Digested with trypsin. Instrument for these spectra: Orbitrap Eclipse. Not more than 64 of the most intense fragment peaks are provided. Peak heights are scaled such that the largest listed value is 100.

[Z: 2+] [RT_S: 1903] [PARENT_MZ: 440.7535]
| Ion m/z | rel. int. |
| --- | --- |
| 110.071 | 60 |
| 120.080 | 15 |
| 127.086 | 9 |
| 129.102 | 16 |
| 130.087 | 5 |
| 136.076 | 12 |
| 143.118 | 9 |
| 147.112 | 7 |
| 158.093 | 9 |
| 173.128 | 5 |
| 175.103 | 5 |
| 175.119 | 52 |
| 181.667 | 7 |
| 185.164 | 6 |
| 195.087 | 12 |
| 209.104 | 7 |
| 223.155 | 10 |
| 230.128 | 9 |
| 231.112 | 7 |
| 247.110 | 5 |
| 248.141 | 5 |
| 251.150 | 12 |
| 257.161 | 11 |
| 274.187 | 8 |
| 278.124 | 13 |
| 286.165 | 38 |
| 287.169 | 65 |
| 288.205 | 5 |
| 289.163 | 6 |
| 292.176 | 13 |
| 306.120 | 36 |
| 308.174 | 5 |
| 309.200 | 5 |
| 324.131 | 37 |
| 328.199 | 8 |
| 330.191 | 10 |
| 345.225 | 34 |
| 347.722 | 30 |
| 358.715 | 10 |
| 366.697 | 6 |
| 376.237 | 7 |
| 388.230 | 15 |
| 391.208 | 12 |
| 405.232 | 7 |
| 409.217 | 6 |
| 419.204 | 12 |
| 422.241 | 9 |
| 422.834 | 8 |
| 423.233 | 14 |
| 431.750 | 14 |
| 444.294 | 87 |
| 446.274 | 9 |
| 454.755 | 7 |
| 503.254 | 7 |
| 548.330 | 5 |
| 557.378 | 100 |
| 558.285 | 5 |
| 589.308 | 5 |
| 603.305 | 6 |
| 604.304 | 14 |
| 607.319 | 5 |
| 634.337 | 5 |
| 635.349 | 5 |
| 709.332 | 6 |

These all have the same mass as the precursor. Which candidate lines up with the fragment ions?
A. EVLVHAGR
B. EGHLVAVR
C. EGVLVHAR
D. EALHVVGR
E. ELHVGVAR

Choice B (EGHLVAVR). The number of matched b and y ions is 2 for A, 8 for B, 4 for C, 2 for D and 4 for E.

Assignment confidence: firm
Fragment annotation:
- 175.119: y1+
- 274.187: y2+
- 345.225: y3+
- 444.294: y4+
- 557.378: y5+
- 347.722: y6++
- 324.131: b3+
- 607.319: b6+
- 158.093: y1-NH3+
- 257.161: y2-NH3+
- 328.199: y3-NH3+
- 306.120: b3-H2O+
- 419.204: b4-H2O+
- 589.308: b6-H2O+
- 431.750: p-H2O++
- 195.087: internal GH
- 223.155: internal HL-CO
- 251.150: internal HL
- 308.174: internal GHL
- 110.071: H immonium